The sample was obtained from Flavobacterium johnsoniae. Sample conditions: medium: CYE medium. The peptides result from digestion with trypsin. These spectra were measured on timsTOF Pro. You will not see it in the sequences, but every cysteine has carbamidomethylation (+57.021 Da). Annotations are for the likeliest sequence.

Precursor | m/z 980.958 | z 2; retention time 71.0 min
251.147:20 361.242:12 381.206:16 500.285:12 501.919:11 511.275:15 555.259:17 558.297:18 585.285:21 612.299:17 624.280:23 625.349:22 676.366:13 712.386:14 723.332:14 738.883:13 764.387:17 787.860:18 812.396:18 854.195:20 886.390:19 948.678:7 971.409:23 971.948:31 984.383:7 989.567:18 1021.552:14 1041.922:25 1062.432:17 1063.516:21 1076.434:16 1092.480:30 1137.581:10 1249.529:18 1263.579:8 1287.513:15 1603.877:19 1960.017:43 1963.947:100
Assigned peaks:
* 251.147 = b(2)
* 625.349 = b(5)
* 712.386 = b(6)
* 886.390 = y(7)
* 971.948 = precursor-H2O^2
* 1249.529 = y(10)
Best match: HLFLNSSFEDFAYQDK - very likely
Modified residues: none
Molecular formula: C91H125N21O28
Calculated mass: 1959.9003 Da
Intensity explained: 16%
Cleavages seen: 4 of 15
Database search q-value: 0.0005
Source protein: Protein-L-isoaspartate O-methyltransferase (pcm, A5FEA5)
Position in protein: 38-53
Protein's organism: Flavobacterium johnsoniae
Measured neutral mass: 1959.901 Da